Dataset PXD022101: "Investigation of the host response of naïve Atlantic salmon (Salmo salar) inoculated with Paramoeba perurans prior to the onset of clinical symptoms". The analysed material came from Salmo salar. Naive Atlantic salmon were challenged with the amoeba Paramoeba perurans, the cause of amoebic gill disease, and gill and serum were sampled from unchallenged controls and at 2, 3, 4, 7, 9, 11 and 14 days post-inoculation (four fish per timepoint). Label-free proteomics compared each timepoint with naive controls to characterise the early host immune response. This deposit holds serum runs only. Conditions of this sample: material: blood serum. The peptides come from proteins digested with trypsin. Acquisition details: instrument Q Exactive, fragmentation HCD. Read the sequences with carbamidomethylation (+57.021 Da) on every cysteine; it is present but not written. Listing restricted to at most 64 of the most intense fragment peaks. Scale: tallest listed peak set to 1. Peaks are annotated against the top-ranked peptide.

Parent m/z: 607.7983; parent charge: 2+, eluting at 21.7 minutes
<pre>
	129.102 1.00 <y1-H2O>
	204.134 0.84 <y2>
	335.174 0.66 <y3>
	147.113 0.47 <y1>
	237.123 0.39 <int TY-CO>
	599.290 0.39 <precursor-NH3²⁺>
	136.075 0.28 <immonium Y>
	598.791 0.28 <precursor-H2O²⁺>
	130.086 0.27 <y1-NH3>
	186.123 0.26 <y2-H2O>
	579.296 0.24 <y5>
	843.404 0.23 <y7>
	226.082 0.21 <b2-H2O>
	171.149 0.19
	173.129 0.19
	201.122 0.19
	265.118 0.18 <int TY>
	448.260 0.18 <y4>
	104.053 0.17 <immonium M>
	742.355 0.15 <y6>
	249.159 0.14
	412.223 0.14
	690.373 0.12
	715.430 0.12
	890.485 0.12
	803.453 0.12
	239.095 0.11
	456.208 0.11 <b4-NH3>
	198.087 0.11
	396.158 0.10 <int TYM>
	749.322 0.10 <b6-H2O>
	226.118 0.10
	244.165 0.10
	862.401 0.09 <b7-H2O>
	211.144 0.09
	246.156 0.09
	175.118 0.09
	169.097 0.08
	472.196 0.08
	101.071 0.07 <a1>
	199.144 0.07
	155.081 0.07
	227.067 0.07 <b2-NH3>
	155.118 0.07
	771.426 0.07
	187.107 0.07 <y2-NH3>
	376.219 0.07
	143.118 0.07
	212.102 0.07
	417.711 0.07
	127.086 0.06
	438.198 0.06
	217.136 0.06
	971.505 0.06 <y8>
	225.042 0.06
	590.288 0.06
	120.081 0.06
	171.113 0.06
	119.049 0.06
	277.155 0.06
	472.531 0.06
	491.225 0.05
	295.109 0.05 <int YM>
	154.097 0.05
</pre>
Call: QDKTYMIMGK [confident]
Chemical formula: C52H87N13O16S2; Precursor error: -1.2 ppm; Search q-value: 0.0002; Order not fixed by the main ion series: Q1-D2